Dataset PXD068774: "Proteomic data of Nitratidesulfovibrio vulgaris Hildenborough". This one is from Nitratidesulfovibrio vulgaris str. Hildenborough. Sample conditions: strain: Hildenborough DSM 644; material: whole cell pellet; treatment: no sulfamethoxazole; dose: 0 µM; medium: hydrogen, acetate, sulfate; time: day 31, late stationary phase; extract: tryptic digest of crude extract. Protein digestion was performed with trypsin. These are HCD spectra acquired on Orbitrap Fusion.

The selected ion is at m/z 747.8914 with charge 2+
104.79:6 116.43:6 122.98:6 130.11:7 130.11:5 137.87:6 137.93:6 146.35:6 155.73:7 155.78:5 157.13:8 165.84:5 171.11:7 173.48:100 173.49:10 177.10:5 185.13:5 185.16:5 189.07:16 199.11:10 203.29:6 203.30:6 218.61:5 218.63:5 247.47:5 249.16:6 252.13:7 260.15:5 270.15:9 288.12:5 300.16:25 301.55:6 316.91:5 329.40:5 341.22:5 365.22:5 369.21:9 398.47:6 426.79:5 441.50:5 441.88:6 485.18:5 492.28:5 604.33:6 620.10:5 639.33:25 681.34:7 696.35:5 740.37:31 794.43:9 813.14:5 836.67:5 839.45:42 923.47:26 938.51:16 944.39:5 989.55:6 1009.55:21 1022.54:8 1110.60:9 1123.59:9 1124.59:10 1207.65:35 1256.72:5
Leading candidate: MGVPTAVVTPFYGR 99%
Mods: none; Error: -1.2 ppm; Explained intensity: 35%; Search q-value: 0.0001; From protein: Glycogen synthase (glgA, Q729V4); Residues: 35-48; Species: Nitratidesulfovibrio vulgaris; Precursor neutral mass: 1493.768 Da
Ion assignments: b2 (189.07), int(PTA-H2O) (252.13), a3 (260.15), int(PTA) (270.15), int(VPTA) (369.21), y11^2 (604.33), y5 (639.33), y6 (740.37), y7 (839.45), y8 (938.51), y9 (1009.55), y10 (1110.60), y11 (1207.65)
Likely interfering peptide: LADATVELQGMFAK [z=2] - b2 (185.13), b3 (300.16), y3 (365.22), y6 (681.34), y7 (794.43), y8 (923.47), y9 (1022.54), y10 (1123.59)